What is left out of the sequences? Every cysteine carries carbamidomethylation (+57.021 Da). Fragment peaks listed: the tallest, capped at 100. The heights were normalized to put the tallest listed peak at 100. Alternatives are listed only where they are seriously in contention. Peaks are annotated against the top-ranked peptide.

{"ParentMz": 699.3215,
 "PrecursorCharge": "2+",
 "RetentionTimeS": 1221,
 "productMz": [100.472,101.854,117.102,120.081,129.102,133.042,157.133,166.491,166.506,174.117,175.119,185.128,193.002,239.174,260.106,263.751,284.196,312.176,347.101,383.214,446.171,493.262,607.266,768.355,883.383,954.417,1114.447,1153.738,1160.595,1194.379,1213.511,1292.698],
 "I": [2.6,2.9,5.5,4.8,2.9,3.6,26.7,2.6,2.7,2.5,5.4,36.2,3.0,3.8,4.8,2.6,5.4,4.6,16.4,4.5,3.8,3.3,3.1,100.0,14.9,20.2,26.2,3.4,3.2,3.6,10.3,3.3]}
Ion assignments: 175.119 [y1 +R] | 312.176 [y2 +H] | 383.214 [y3 +A] | 768.355 [y6 +PCQ] | 883.383 [y7 +D] | 954.417 [y8 +A] | 1114.447 [y9 +C] | 1213.511 [y10 +V] | 607.266 [y10^2+] | 185.128 [b2 +AL] | 284.196 [b3 +V] | 493.262 [y4-18] | 157.133 [a2] | 260.106 [internal VC] | 347.101 [internal CAD] | 446.171 [internal VCAD] | 133.042 [immonium C(cam)]
Top candidate: ALVCADPCQAHR
Certainty: 99%
Alternatives: n/a
PTMs: only the fixed ones | Precursor mass error: -4.0 ppm | Intensity explained: 85% | Cleavages seen: 8 of 11 | Protein match: Uromodulin (UMOD, P07911) | Stretches of unproven order: A1-L2, P7-Q9

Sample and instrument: Source organism: Homo sapiens. Sample details: material: urine; method: MStern blot, Q Exactive, 75 min gradient, DDA. MS/MS fragmentation: HCD.